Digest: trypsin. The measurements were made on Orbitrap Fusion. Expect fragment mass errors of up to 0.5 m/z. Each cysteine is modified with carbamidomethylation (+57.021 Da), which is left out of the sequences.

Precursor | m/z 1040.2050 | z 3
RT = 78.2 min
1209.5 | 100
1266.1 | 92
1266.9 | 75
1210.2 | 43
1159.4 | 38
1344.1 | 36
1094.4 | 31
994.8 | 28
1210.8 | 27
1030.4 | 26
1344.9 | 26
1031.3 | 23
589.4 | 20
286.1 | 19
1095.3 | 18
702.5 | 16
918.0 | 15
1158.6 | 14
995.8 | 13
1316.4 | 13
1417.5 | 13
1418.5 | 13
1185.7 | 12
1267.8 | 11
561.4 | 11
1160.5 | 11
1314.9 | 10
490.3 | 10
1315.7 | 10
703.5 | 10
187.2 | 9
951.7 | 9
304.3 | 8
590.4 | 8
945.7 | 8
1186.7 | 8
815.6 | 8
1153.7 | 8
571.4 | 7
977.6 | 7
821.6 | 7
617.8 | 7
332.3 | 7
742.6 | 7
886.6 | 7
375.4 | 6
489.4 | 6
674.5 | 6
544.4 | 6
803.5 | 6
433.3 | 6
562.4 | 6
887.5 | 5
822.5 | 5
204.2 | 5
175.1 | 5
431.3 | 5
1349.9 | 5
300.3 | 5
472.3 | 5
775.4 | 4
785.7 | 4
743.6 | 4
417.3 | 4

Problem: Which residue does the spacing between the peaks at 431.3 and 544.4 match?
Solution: Delta = 113.1; match: leucine or isoleucine (L/I) (residue mass 113.1).

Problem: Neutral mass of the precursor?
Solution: From (m/z − 1.00728) × 3 we get 3117.593 Da.

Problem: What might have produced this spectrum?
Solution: GEVFGVITEQASTSAFEERPLQPTIVGQK - 99%

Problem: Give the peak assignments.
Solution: b2 187.2 | b3 286.1 | y3 332.3 | y4 431.3 | b4 433.3 | b5-H2O 472.3 | b5 490.3 | y5 544.4 | a6 561.4 | b6-H2O 571.4 | b6 589.4 | b6 13C 590.4 | b7 702.5 | y7 742.6 | y7 13C 743.6 | b8 803.5 | y14++ 821.6 | y26+++ 945.7 | y18++ 994.8 | y19++ 1030.4 | y20++ 1094.4 | y21++ 1158.6 | y22++ 1209.5 | y23++ 1266.1 | y25++ 1344.1 | y26++ 1417.5

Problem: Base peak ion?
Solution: For m/z 1209.5, the assignment is y22++: the last 22 residues (TEQASTSAFEERPLQPTIVGQK), charge 2+.

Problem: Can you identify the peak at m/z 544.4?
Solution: The ion y5 accounts for m/z 544.4: the last 5 residues (IVGQK), charge 1+.

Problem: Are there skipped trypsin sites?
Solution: None present.

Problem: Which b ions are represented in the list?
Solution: b2, b3, b4, b5, b6, b7 and b8.